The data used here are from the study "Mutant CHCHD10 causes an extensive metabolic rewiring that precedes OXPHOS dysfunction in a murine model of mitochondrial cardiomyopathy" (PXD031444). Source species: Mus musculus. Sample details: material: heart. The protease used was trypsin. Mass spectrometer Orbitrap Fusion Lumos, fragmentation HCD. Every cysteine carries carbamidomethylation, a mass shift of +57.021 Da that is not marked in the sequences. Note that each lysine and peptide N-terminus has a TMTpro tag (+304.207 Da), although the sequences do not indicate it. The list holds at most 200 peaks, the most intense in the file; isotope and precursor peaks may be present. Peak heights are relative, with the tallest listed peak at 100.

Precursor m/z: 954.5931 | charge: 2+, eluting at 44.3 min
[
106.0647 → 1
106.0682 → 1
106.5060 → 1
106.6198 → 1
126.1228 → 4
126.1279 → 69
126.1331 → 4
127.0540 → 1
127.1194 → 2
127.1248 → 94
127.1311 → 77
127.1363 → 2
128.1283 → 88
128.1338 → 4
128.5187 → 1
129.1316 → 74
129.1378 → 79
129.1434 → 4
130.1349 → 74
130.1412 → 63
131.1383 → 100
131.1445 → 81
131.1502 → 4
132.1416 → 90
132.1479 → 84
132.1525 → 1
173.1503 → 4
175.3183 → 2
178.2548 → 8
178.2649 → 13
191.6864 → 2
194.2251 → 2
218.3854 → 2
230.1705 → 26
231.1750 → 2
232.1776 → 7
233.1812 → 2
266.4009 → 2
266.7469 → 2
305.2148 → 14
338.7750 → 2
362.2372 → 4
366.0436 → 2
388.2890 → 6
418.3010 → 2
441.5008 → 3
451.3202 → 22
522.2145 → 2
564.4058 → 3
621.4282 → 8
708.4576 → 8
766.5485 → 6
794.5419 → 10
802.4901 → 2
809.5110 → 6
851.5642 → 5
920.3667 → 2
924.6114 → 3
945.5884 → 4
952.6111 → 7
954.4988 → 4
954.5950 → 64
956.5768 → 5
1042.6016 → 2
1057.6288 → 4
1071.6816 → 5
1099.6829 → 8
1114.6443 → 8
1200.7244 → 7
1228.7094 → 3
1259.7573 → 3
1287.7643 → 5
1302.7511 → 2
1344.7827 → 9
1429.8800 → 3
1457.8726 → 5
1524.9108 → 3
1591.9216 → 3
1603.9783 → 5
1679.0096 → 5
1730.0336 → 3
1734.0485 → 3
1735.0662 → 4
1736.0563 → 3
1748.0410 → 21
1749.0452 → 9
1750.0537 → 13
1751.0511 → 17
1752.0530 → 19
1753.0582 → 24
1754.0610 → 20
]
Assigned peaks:
* 126.1228 = reporter
* 126.1279 = reporter
* 126.1331 = reporter
* 127.1194 = reporter
* 127.1248 = reporter
* 127.1311 = reporter
* 127.1363 = reporter
* 128.1283 = reporter
* 128.1338 = reporter
* 129.1316 = reporter
* 129.1378 = reporter
* 129.1434 = reporter
* 130.1349 = reporter
* 130.1412 = reporter
* 131.1383 = reporter
* 131.1445 = reporter
* 131.1502 = reporter
* 132.1416 = reporter
* 132.1479 = reporter
* 132.1525 = reporter
* 305.2148 = whole tag
* 362.2372 = b1
* 451.3202 = y1
* 564.4058 = y2
* 621.4282 = y3
* 708.4576 = y4
* 766.5485 = a2
* 794.5419 = b2
* 809.5110 = y5
* 851.5642 = b3
* 924.6114 = a4
* 945.5884 = prec-H2O++
* 952.6111 = b4
* 954.5950 = prec++
* 956.5768 = y6
* 1057.6288 = y7
* 1071.6816 = a5
* 1099.6829 = b5
* 1114.6443 = y8
* 1200.7244 = b6
* 1287.7643 = b7
* 1344.7827 = b8
* 1429.8800 = a9
* 1457.8726 = b9
Candidates:
#1 GKGTFTSGLK, 0.99
Mass error: +2.9 ppm
Matched intensity: 82%
Backbone bonds with an ion: 9 of 9
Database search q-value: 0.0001
Taxon: Mus musculus
Residues whose order the peaks leave open: none